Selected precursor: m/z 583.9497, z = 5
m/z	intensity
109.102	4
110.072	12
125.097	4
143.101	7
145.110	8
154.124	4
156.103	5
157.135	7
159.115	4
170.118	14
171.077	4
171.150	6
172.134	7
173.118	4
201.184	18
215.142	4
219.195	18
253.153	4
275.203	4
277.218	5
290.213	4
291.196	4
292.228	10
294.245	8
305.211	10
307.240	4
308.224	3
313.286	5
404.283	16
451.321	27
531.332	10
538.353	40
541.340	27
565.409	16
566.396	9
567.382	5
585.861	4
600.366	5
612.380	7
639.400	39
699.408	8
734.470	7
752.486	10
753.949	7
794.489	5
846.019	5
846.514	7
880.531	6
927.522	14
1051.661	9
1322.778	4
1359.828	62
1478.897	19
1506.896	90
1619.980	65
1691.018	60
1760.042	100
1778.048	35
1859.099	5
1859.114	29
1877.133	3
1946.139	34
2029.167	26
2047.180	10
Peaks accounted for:
- y1, 451.321
- y2, 538.353
- y3, 639.400
- y4, 752.486
- b1, 404.283
- b2, 541.340
- b3, 612.380
- b4, 699.408
- b6, 927.522
- b7, 1359.828
- b8, 1506.896
- b8^2, 753.949
- b9, 1619.980
- b10, 1691.018
- b10^2, 846.019
- b11, 1778.048
- b12, 1877.133
- y4-H2O, 734.470
- b5-H2O, 794.489
- b11-H2O, 1760.042
- b11-H2O^2, 880.531
- b12-H2O, 1859.099
- b13-H2O, 1946.139
- b14-H2O, 2047.180
- a8, 1478.897
- internal LT, 215.142
- immonium H, 110.072
- b10^2+i, 846.514
Match: [iTRAQ8plex]-VHASLDK[iTRAQ8plex]FLASVSTVLTSK[iTRAQ8plex] - 99%
Modified residues: an iTRAQ 8-plex tag on the N-terminus, an iTRAQ 8-plex tag on K7 and an iTRAQ 8-plex tag on K19 | Error: -4.7 ppm | Share of listed intensity explained: 71% | Neutral mass: 2914.712 Da

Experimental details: The sample analysed here came from Homo sapiens. Sample details: material: wound scraping; clinical group: neuropathic diabetic foot ulcer. Digestion protease: trypsin. MS instrument: Q Exactive. Processing: isotope clusters collapsed and converted to charge 1; other peaks left as measured.